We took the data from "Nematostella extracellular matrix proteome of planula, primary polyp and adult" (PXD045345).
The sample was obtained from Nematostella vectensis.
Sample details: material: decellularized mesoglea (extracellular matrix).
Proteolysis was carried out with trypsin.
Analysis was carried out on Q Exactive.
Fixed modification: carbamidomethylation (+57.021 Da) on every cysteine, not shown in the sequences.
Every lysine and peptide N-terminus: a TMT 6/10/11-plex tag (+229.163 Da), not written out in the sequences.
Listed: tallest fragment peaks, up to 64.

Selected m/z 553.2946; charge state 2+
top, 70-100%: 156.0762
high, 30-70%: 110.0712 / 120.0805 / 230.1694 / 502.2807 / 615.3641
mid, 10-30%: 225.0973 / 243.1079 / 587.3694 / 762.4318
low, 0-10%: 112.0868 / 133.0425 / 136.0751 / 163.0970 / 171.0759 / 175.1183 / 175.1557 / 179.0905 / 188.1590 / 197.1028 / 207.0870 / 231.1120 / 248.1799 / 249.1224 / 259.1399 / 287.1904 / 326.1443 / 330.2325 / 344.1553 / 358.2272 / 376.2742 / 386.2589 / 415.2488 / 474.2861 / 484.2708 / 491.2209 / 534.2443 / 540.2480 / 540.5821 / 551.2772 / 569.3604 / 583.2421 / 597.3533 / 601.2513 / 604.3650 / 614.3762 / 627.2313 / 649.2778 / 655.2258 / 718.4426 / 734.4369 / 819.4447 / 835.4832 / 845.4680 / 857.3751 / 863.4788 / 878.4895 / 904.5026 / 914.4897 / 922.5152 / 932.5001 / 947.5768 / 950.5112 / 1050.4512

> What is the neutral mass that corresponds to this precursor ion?
That works out to 1104.575 Da: (m/z − 1.00728) × 2.

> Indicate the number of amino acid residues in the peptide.
9 amino acid residues.

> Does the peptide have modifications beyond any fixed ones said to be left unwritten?
No modification to report.

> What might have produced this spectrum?
GAGSIFTSH (confidence 99%)

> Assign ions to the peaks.
y1 at 156.0762, Imm-H at 110.0712, b5 at 615.3641, b4 at 502.2807, Imm-F at 120.0805, intact tag at 230.1694, b6 at 762.4318, y2 at 243.1079, a5 at 587.3694, y2-H2O at 225.0973, b7 at 863.4788, a6 at 734.4369, a4 at 474.2861, y3 at 344.1553, b3 at 415.2488, b7-H2O at 845.4680, b8-H2O at 932.5001, a7 at 835.4832, b2 at 358.2272, b4-H2O at 484.2708, FT-H2O internal at 231.1120, b8 at 950.5112, b1 at 287.1904, b5-H2O at 597.3533, a8 at 922.5152, a2 at 330.2325, y4 at 491.2209, FT internal at 249.1224, y3-H2O at 326.1443

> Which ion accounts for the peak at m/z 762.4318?
mz=762.4318; ion=b6; description=the first 6 residues (GAGSIF), charge 1+